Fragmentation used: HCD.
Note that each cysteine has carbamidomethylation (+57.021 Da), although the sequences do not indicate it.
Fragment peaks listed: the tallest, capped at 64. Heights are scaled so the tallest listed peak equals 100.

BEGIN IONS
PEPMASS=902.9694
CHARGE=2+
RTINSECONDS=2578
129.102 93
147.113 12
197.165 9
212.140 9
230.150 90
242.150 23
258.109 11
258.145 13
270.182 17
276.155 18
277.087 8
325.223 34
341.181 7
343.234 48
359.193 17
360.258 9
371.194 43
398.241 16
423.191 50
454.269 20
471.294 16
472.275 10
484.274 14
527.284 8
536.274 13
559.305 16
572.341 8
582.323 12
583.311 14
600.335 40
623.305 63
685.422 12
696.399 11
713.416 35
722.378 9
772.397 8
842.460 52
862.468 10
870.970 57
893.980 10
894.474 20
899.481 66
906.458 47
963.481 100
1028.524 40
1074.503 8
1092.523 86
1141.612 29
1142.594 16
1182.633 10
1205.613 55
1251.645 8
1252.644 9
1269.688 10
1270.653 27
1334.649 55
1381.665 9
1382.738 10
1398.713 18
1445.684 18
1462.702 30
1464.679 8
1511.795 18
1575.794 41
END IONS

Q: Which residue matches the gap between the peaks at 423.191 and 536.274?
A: The gap amounts to 113.083; the matching residue is leucine or isoleucine (L/I) at residue mass 113.084.

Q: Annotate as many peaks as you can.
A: 147.113 y1+ +K, 276.155 y2+ +E, 423.191 y3+ +M[+15.9949], 536.274 y4+ +I, 623.305 y5+ +S, 722.378 y6+ +V, 906.458 y8+ +PS, 963.481 y9+ +G, 1092.523 y10+ +E, 1205.613 y11+ +I, 1334.649 y12+ +E, 1462.702 y13+ +Q, 1575.794 y14+ +L, 230.150 b2+ +TK, 343.234 b3+ +L, 471.294 b4+ +Q, 600.335 b5+ +E, 713.416 b6+ +I, 842.460 b7+ +E, 899.481 b8+ +G, 1182.633 b11+ +PSV, 129.102 y1-H2O+, 258.145 y2-H2O+, 359.193 y3-CH4SO+, 472.275 y4-CH4SO+, 559.305 y5-CH4SO+, 1028.524 y10-CH4SO+, 1074.503 y10-H2O+, 1141.612 y11-CH4SO+, 1270.653 y12-CH4SO+, 1398.713 y13-CH4SO+, 1445.684 y13-NH3+, 1511.795 y14-CH4SO+, 212.140 b2-H2O+, 325.223 b3-H2O+, 454.269 b4-NH3+, 582.323 b5-H2O+, 583.311 b5-NH3+, 1251.645 b12-H2O+, 1252.644 b12-NH3+, 572.341 a5+, 685.422 a6+, 870.970 p-CH4SO++, 242.150 int(LQ), 258.109 int(QE), 277.087 int(M[+15.9949]E), 341.181 int(GPSV), 371.194 int(LQE), 484.274 int(LQEI)

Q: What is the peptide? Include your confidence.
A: TKLQEIEGPSVSIM[+15.9949]EK (confidence 99%)

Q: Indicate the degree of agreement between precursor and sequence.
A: Computed m/z 902.9717, giving -2.5 ppm error.

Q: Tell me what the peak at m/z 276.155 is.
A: What appears at m/z 276.155 is y2+, namely the last 2 residues (EK), charge 1+.

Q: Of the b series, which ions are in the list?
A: b2, b3, b4, b5, b6, b7, b8 and b11.

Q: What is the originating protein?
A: Collagen alpha-1(XIV) chain (COL14A1, Q05707), residues 989 to 1004.